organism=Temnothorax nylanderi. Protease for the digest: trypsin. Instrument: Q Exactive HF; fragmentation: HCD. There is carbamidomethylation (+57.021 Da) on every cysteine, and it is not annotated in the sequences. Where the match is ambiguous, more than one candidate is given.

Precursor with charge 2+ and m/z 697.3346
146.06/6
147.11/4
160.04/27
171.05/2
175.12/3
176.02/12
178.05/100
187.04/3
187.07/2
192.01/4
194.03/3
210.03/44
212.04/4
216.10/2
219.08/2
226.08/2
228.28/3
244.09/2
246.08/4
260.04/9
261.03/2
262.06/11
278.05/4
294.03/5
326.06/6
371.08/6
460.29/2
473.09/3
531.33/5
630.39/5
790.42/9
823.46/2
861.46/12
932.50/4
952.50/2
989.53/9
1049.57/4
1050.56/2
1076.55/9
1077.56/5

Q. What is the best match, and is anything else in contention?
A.
#1 ADMSGAACVAATIR - confident

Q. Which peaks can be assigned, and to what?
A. y1+ 175.12, b2+ 187.07, y4+ 460.29, y5+ 531.33, y6+ 630.39, y7+ 790.42, y8+ 861.46, y9+ 932.50, y10+ 989.53, y11+ 1076.55